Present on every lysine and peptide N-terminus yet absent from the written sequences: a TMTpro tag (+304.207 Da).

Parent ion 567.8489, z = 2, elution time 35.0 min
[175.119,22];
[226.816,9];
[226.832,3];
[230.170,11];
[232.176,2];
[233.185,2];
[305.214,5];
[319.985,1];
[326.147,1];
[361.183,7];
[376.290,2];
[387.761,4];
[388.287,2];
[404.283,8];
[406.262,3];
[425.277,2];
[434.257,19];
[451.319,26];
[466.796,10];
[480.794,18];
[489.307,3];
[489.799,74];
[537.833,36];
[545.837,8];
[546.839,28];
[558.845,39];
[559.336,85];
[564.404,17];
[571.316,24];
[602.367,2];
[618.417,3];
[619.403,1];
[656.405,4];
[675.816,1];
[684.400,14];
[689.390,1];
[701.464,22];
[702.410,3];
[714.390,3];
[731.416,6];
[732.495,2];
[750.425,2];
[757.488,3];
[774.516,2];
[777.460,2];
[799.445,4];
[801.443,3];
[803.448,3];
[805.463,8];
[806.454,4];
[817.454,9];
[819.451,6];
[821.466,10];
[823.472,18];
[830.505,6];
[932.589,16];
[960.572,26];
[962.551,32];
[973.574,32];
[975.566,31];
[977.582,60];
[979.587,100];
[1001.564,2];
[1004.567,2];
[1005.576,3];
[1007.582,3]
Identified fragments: 175.119 y1 | 361.183 y3 | 731.416 y6 | 404.283 b1 | 618.417 b3 | 774.516 b4 | 387.761 b4²⁺ | 960.572 b6 | 480.794 b6²⁺ | 714.390 y6-NH3 | 757.488 b4-NH3 | 376.290 a1 | 932.589 a6 | 558.845 precursor-H2O²⁺ | 559.336 precursor-NH3²⁺ | 305.214 whole tag
Possible peptides:
  VTLRGER | 0.45
  anything else | 0.55
Observed mass: 1133.683 Da

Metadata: Proteolysis was carried out with trypsin. Data were collected on Orbitrap Fusion Lumos.